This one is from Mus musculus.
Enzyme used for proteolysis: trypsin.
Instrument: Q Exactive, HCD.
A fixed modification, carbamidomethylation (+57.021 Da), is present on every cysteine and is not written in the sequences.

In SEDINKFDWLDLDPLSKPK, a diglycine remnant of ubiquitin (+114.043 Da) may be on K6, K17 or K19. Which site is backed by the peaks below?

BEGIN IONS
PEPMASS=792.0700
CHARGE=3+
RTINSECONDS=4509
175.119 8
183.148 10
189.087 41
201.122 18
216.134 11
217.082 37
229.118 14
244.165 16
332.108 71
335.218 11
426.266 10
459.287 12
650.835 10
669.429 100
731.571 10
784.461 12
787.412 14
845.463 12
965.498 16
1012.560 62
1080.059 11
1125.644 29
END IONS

With the modification on K6 there is a fit to y6 at 669.429, y9 at 1012.560 and y10 at 1125.644; with it on K17 there is not. For y6 at 669.429, y9 at 1012.560 and y10 at 1125.644, K6 gives a match and placement on K19 gives none. The answer is K6, corresponding to SEDINK[GG]FDWLDLDPLSKPK.

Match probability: 99%
Peaks accounted for:
mz,ion
189.087,a2
201.122,internal-LS
216.134,internal-SK
217.082,b2
229.118,internal-DI
244.165,y2
332.108,b3
335.218,y6^2
459.287,y4
669.429,y6
784.461,y7
787.412,y13^2
965.498,y15^2
1012.560,y9
1125.644,y10